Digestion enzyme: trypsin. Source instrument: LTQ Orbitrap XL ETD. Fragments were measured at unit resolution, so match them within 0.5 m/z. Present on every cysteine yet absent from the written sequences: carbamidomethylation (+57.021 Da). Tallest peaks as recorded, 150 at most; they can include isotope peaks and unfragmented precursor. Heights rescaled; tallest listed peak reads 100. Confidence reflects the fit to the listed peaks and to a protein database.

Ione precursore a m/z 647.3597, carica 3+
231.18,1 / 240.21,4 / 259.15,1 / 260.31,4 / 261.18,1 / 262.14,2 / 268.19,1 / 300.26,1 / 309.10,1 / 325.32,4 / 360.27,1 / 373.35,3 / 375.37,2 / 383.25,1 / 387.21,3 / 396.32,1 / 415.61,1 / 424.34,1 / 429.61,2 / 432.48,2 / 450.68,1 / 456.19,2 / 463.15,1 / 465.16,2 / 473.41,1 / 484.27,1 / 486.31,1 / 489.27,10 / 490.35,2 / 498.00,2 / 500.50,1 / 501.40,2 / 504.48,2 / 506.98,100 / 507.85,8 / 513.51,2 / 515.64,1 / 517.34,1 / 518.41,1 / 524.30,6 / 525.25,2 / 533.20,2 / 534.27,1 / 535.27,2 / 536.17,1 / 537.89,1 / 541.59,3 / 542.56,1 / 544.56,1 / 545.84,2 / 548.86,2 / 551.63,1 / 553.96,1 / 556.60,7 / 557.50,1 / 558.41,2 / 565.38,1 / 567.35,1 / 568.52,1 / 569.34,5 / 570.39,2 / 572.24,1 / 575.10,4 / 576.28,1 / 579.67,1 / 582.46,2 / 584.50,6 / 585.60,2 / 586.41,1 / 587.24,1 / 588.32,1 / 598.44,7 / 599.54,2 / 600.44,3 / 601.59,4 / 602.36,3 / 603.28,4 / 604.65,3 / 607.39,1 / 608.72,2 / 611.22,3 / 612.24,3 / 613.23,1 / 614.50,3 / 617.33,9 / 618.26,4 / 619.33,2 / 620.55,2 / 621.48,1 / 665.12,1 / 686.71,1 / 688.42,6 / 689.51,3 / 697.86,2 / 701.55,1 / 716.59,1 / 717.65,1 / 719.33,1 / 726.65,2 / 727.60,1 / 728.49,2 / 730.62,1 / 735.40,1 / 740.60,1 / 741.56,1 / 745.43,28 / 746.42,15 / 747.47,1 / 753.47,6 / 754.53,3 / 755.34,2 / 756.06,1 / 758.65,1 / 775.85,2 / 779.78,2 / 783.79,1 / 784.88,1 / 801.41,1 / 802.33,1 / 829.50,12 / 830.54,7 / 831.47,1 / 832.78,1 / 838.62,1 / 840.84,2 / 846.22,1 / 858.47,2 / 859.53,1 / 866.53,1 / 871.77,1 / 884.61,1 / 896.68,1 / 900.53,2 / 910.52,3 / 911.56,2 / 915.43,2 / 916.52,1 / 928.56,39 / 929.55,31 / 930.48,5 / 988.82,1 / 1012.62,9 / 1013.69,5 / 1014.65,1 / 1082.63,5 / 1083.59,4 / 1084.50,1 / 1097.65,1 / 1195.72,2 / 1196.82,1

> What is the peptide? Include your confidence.
APTLWFLVPGIGAQGGDLK
Chance of being right: 99%

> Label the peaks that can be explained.
260.31 y2 | 375.37 y3 | 489.27 y5 | 617.33 y6 | 688.42 y7 | 745.43 y8 | 1012.62 y11 | 506.98 y11 2+ | 569.34 b5 | 829.50 b7 | 928.56 b8 | 1082.63 b10 | 1195.72 b11 | 598.44 b11 2+ | 910.52 b8-H2O | 490.35 y5 13C | 570.39 b5 13C | 618.26 y6 13C | 689.51 y7 13C | 746.42 y8 13C | 830.54 b7 13C | 1013.69 y11 13C | 1196.82 b11 13C